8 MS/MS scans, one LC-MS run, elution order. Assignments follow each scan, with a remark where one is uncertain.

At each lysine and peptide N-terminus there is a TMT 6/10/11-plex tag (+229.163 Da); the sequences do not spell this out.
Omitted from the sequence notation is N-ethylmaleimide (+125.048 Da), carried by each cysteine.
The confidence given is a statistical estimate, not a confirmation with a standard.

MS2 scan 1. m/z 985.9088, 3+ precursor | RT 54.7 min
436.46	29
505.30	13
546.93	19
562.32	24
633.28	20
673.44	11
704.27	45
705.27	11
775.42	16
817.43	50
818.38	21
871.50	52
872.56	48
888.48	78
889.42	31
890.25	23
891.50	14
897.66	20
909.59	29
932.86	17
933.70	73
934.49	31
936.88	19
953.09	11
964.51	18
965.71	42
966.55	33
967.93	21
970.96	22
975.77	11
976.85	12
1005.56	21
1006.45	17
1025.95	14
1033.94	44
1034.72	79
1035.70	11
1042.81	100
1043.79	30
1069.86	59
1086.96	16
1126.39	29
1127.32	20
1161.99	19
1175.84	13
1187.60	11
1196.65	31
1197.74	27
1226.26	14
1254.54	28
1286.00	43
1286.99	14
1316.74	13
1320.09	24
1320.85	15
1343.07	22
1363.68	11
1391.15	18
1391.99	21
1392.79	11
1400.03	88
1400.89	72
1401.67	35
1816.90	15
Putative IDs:
* SMGGAAIAPPTSLVEKDKELPR via the M+1 peak (prob. 0.99)
What each peak is:
* 436.46 = y5²⁺
* 505.30 = b3
* 562.32 = b4
* 633.28 = b5
* 704.27 = b6
* 705.27 = b6 M+1
* 817.43 = b7
* 818.38 = b7 M+1
* 871.50 = y5
* 888.48 = b8
* 889.42 = b8 M+1
* 936.88 = y12²⁺
* 1033.94 = y14²⁺
* 1042.81 = b17²⁺
* 1069.86 = y15²⁺
* 1126.39 = y16²⁺
* 1161.99 = y17²⁺
* 1254.54 = y20²⁺
* 1286.00 = b19²⁺
* 1320.09 = y21²⁺
* 1391.15 = b21²⁺

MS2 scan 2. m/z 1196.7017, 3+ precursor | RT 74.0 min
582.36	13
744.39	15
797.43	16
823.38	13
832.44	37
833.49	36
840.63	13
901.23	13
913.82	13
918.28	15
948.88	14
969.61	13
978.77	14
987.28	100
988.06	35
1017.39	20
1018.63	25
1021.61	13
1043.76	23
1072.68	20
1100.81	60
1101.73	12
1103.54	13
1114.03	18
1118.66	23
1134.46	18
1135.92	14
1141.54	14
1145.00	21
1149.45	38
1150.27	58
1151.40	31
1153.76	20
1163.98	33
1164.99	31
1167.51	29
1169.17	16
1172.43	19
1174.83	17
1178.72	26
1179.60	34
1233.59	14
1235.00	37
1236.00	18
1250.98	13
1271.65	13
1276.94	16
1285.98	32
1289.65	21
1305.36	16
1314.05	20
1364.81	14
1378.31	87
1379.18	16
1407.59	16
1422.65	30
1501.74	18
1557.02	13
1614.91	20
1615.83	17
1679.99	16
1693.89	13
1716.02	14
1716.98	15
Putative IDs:
* TANLDKEVN[Deamidated]KGDILVVATGQPEMVK via the M+1 peak (prob. 0.45)
* TANLDKEVNKGDILVVATGQPEMVK via the M+2 peak (prob. 0.20)
* TANLDKEVNKGDILVVATGQ[Deamidated]PEMVK via the M+1 peak (prob. 0.10)
* TAN[Deamidated]LDKEVNKGDILVVATGQPEMVK via the M+1 peak (prob. 0.10)
A deamidated peptide is hard to tell from a heavier isotope of the unmodified one.
What each peak is (first sequence):
* 744.39 = b5
* 832.44 = y5
* 948.88 = y20³⁺
* 978.77 = b12-H2O²⁺
* 987.28 = y21³⁺ or b12²⁺
* 1017.39 = y7
* 1100.81 = b14²⁺
* 1118.66 = y8
* 1150.27 = b15²⁺
* 1179.60 = y18²⁺
* 1235.00 = b17²⁺ or y19-H2O²⁺
* 1271.65 = y10-NH3
* 1276.94 = b18-H2O²⁺
* 1285.98 = b18²⁺
* 1305.36 = b19-H2O²⁺
* 1378.31 = b20²⁺
* 1422.65 = y20²⁺
* 1557.02 = b23²⁺

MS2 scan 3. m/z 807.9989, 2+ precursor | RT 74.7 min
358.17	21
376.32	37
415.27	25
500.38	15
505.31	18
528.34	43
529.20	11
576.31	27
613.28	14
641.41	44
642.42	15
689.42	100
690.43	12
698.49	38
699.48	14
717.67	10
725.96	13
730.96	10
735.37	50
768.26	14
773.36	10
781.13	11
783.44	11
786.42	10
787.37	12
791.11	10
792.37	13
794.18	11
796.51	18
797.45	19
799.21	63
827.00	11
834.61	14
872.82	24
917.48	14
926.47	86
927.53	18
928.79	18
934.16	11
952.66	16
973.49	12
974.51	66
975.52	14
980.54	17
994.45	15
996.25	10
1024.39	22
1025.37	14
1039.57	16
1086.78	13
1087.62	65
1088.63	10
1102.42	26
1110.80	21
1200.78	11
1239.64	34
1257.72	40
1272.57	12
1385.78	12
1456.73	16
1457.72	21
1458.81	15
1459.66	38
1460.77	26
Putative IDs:
* QGLLGIN[Deamidated]IAEK (prob. 0.99)
What each peak is:
* 358.17 = b1
* 376.32 = y1
* 415.27 = b2
* 500.38 = a3
* 505.31 = y2
* 528.34 = b3
* 529.20 = b3 M+1
* 576.31 = y3
* 641.41 = b4
* 642.42 = b4 M+1
* 689.42 = y4
* 690.43 = y4 M+1
* 698.49 = b5
* 699.48 = b5 M+1
* 786.42 = y5-H2O
* 787.37 = y5-NH3
* 799.21 = parent-H2O²⁺
* 917.48 = y6
* 926.47 = b7
* 927.53 = b7 M+1
* 974.51 = y7
* 975.52 = y7 M+1
* 1039.57 = b8
* 1087.62 = y8
* 1088.63 = y8 M+1
* 1200.78 = y9
* 1239.64 = b10
* 1257.72 = y10

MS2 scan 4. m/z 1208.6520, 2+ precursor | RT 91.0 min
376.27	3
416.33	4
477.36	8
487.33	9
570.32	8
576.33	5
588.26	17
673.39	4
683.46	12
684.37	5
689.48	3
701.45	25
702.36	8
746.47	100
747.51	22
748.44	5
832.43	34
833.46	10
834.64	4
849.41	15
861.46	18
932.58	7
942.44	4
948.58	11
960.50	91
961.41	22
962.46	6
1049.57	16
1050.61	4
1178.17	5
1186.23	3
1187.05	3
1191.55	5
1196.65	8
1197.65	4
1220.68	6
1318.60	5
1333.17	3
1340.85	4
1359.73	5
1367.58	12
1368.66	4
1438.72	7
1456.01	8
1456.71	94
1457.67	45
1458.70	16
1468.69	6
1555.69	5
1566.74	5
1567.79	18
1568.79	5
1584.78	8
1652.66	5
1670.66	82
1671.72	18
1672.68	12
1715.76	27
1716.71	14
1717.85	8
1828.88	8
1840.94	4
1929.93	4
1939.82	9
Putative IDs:
* DAATIMQPYFTSN[Deamidated]GLVTK (prob. 0.99)
What each peak is:
* 376.27 = y1
* 416.33 = b2
* 477.36 = y2
* 487.33 = b3
* 570.32 = b4-H2O
* 576.33 = y3
* 588.26 = b4
* 673.39 = a5
* 683.46 = b5-H2O
* 684.37 = b5-H2O M+1
* 689.48 = y4
* 701.45 = b5
* 702.36 = b5 M+1
* 746.47 = y5
* 747.51 = y5 M+1
* 832.43 = b6
* 833.46 = b6 M+1
* 849.41 = y13-H2O²⁺
* 861.46 = y6
* 932.58 = a7
* 942.44 = b7-H2O
* 948.58 = y7
* 960.50 = b7
* 961.41 = b7 M+1
* 1049.57 = y8
* 1050.61 = y8 M+1
* 1196.65 = y9
* 1197.65 = y9 M+1
* 1220.68 = b9
* 1359.73 = y10
* 1367.58 = b10
* 1368.66 = b10 M+1
* 1438.72 = y11-H2O
* 1456.71 = y11
* 1457.67 = y11 M+1
* 1468.69 = b11
* 1555.69 = b12
* 1566.74 = y12-H2O
* 1567.79 = y12-NH3
* 1568.79 = y12-NH3 M+1
* 1584.78 = y12
* 1652.66 = b13-H2O
* 1670.66 = b13
* 1671.72 = b13 M+1
* 1715.76 = y13
* 1716.71 = y13 M+1
* 1828.88 = y14
* 1840.94 = b15
* 1929.93 = y15
* 1939.82 = b16

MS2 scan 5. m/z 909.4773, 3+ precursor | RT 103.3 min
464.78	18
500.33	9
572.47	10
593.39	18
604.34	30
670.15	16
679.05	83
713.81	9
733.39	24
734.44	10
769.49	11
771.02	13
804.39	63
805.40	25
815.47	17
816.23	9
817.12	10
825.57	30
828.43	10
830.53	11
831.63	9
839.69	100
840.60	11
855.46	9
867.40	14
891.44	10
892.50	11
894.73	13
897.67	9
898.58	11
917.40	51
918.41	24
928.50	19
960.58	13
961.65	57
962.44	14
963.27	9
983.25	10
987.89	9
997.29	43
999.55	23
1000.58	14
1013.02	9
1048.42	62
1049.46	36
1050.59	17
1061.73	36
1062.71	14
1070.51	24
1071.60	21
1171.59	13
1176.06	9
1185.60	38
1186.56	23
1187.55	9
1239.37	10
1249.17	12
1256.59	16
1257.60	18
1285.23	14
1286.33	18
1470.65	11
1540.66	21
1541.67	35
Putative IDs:
* DLNENLAATQGLAHMIAECK via the M+1 peak (prob. 0.99)
What each peak is:
* 593.39 = y7²⁺
* 604.34 = y2
* 679.05 = b11²⁺
* 713.81 = y10²⁺
* 733.39 = y3
* 734.44 = y3 M+1
* 771.02 = b13²⁺
* 804.39 = y4
* 805.40 = y4 M+1
* 815.47 = b5
* 828.43 = y12²⁺
* 830.53 = b14-H2O²⁺
* 839.69 = b14²⁺
* 917.40 = y5
* 918.41 = y5 M+1
* 928.50 = b6
* 961.65 = b16²⁺
* 997.29 = b17²⁺
* 999.55 = b7
* 1000.58 = b7 M+1
* 1013.02 = y16²⁺
* 1048.42 = y6
* 1049.46 = y6 M+1
* 1061.73 = b18²⁺
* 1070.51 = b8
* 1171.59 = b9
* 1176.06 = b19²⁺
* 1185.60 = y7
* 1186.56 = y7 M+1
* 1256.59 = y8
* 1540.66 = b13

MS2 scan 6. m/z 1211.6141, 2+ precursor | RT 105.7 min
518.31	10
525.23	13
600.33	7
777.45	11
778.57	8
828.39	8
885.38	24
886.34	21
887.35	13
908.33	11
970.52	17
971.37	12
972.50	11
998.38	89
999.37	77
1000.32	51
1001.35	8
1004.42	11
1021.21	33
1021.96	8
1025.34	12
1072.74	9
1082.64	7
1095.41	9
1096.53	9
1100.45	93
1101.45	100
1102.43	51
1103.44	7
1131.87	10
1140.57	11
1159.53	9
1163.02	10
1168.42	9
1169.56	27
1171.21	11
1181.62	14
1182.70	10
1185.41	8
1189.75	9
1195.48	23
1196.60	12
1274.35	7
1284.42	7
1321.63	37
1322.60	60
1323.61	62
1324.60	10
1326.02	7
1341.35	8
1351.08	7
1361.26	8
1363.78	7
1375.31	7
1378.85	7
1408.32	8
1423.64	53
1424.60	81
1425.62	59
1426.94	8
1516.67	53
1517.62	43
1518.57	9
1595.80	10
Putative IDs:
* CAACGLPILPPEGSDETIR via the M+1 peak (prob. 0.80)
What each peak is:
* 518.31 = y4
* 600.33 = b3
* 777.45 = y7
* 828.39 = b4
* 885.38 = b5
* 998.38 = b6
* 1095.41 = b7
* 1100.45 = y10
* 1195.48 = y11-H2O
* 1196.60 = y11-H2O M+1
* 1321.63 = b9
* 1423.64 = y13

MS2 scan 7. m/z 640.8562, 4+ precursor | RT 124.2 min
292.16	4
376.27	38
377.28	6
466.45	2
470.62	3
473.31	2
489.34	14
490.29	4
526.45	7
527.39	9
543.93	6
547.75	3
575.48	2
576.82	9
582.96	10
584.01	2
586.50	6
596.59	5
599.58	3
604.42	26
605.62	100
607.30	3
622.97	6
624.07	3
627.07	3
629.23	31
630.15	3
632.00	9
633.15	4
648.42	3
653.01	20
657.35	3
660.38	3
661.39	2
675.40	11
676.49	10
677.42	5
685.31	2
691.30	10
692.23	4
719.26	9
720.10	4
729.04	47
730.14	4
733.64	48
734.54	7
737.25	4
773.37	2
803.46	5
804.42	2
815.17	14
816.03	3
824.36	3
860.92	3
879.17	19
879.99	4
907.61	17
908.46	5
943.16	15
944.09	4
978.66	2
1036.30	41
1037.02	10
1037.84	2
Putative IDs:
* IDLDHDLIMGIYQGAADLK via the M+1 peak (prob. 0.99)
What each peak is:
* 376.27 = y1
* 377.28 = y1 M+1
* 489.34 = y2
* 490.29 = y2 M+1
* 582.96 = b8²⁺
* 604.42 = y3
* 648.42 = b9²⁺
* 675.40 = y4
* 733.64 = b11²⁺
* 803.46 = y6
* 804.42 = y6 M+1
* 815.17 = b12²⁺
* 879.17 = b13²⁺
* 907.61 = b14²⁺
* 943.16 = b15²⁺
* 978.66 = b16²⁺
* 1036.30 = b17²⁺

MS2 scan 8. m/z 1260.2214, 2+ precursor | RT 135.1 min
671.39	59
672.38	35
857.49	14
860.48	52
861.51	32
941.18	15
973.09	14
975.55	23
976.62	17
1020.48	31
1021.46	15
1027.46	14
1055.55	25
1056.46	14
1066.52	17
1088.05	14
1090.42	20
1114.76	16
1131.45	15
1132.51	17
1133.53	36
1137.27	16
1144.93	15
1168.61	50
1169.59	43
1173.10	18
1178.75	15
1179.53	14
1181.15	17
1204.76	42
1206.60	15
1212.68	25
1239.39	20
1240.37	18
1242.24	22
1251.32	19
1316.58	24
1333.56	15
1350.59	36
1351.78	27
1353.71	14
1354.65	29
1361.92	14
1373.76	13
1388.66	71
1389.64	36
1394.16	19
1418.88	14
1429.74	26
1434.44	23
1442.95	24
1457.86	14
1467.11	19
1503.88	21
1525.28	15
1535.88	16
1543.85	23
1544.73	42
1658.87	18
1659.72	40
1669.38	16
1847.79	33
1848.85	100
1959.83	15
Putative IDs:
* LSLQPSEAIFLDDLGSNLK via the M+1 peak (prob. 0.70)
What each peak is:
* 671.39 = b4
* 860.48 = y6
* 861.51 = y6 M+1
* 975.55 = y7
* 976.62 = y7 M+1
* 1027.46 = a8
* 1055.55 = b8
* 1056.46 = b8 M+1
* 1090.42 = y8
* 1168.61 = b9
* 1169.59 = b9 M+1
* 1350.59 = y10
* 1351.78 = y10 M+1
* 1543.85 = b12
* 1658.87 = b13
* 1847.79 = y15

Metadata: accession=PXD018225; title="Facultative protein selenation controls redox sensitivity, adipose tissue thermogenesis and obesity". The sample originates from Mus musculus. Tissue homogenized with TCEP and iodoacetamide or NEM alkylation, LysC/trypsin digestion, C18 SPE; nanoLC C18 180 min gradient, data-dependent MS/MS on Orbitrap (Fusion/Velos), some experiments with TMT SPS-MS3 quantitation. Cleaved with trypsin. For these measurements the instrument was LTQ Orbitrap Velos and fragmentation was done by CID. MS2 resolution: low (0.5 m/z tolerance).